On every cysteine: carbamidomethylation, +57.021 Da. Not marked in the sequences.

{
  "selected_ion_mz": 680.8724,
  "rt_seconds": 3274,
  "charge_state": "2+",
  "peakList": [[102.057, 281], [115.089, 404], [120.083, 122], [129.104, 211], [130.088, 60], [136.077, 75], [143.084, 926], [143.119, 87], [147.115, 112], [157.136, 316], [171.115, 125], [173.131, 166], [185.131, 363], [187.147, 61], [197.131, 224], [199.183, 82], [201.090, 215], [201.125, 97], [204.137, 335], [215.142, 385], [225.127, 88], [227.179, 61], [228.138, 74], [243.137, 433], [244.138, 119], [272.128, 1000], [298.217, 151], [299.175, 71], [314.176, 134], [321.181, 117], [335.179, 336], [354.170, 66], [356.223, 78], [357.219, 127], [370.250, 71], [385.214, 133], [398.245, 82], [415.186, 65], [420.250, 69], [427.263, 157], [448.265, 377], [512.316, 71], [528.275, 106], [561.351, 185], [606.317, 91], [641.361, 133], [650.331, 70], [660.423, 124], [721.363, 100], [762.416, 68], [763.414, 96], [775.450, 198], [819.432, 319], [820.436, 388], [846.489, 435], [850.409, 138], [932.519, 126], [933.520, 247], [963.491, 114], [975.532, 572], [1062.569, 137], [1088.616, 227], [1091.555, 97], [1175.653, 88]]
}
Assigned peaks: 102.057 is imm. E; 129.104 is y(1)-H2O+; 850.409 is y(8)+; 171.115 is b(2)+; 963.491 is y(9)+; 147.115 is y(1)+; 721.363 is y(7)+; 1091.555 is y(11)+; 143.119 is a(2)+; 398.245 is b(5)+; 370.250 is a(5)+; 650.331 is y(6)+; 130.088 is y(1)-NH3+
Rank 1: GLVGAIEAADAM[Oxidation]VK, good
Elemental formula: C58H101N15O20S | Monoisotopic mass: 1359.7068 Da | Mass error: +17.2 ppm | Explained intensity: 12% | Bonds covered: 7 of 13 | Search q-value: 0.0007 | Protein: BMC domain-containing protein (eutM, A0A1D2LKC2)
Probable second peptide in the scan: AAEIEADVILMGK (2+), giving 143.084 is b(2)+; 204.137 is y(2)+; 272.128 is b(3)+; 335.179 is y(3)+; 385.214 is b(4)+; 448.265 is y(4)+; 561.351 is y(5)+; 660.423 is y(6)+; 775.450 is y(7)+; 846.489 is y(8)+; 975.532 is y(9)+; 1088.616 is y(10)+

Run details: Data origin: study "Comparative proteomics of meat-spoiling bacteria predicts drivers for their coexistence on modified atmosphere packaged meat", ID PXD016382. Conditions of this sample: material: bacterial cells; medium: meat simulation medium; time: exponential growth phase. Digested with trypsin. Mass spectrometer Q Exactive HF-X, fragmentation HCD.